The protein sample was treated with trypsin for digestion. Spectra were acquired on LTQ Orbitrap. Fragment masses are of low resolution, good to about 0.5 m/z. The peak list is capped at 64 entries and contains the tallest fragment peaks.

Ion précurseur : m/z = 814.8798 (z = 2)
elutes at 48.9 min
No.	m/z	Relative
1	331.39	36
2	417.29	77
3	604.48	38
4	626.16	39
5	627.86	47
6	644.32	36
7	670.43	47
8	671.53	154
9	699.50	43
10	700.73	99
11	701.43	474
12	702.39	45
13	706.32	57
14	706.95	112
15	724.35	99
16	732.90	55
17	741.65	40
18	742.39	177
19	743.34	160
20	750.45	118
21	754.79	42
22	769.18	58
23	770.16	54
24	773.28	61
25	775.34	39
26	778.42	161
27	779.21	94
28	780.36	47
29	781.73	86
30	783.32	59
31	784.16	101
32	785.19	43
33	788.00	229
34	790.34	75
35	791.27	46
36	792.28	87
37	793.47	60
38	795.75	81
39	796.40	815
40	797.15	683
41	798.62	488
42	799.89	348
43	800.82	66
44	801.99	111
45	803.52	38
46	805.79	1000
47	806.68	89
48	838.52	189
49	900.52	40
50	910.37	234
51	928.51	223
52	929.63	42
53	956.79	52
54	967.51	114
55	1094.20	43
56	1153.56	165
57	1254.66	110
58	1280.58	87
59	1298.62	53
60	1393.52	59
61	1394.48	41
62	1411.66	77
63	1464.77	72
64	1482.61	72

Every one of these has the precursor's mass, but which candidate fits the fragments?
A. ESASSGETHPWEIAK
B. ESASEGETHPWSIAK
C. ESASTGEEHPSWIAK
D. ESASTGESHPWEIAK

C, i.e. ESASTGEEHPSWIAK. Looking at matched b and y ions, we get 12 for A, 16 for B, 18 for C and 14 for D.

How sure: very high
Peak annotations: 331.39 y3, 604.48 y5, 701.43 y6, 838.52 y7, 967.51 y8, 1153.56 y10, 1254.66 y11, 627.86 y11^2, 671.53 y12^2, 706.95 y13^2, 750.45 y14^2, 928.51 b9, 1298.62 b12, 1411.66 b13, 1482.61 b14, 644.32 b7-18, 773.28 b8-18, 910.37 b9-18, 1280.58 b12-18, 1464.77 b14-18, 805.79 parent-18^2, 702.39 y6 M+1, 929.63 b9 M+1